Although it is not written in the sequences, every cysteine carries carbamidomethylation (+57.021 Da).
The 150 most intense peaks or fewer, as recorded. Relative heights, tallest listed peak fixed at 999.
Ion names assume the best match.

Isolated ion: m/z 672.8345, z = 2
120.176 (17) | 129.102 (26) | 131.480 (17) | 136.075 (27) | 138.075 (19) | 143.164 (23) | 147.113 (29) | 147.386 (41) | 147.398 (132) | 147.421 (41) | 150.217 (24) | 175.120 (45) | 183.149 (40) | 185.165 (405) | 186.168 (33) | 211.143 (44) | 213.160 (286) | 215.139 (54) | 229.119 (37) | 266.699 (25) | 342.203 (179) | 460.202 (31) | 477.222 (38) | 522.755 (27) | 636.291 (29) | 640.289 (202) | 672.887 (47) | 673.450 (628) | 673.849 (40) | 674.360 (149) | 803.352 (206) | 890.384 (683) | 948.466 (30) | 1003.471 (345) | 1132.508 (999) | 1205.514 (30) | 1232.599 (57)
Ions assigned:
y1 175.12
y4 477.22
y5 640.29
y6 803.35
y7 890.38
y8 1003.47
y9 1132.51
b2 213.16
b3 342.20
y4-NH3 460.20
a2 185.17
int(VE) 229.12
immonium Y 136.08
a2 isotope 186.17
Candidates, best first:
1) IVEISYYNMGR, 99%
Elemental formula: C60H93N15O18S; Precursor mass error: +0.1 ppm; Intensity explained: 69%; Bond coverage: 7 of 10; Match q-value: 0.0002; Residues the ladder does not order: I1-V2, N8-G10

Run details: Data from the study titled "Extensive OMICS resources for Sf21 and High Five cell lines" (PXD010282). The study covers Spodoptera frugiperda and Trichoplusia ni. Recorded for this sample: strain: High Five; material: cells; extract: tryptic peptides, high pH reversed-phase prefractionated; method: MaxQuant Andromeda peak list, HCD FTMS. Digestion was done with trypsin. Where isotope peaks gave a fragment's charge, it was converted to its singly charged m/z.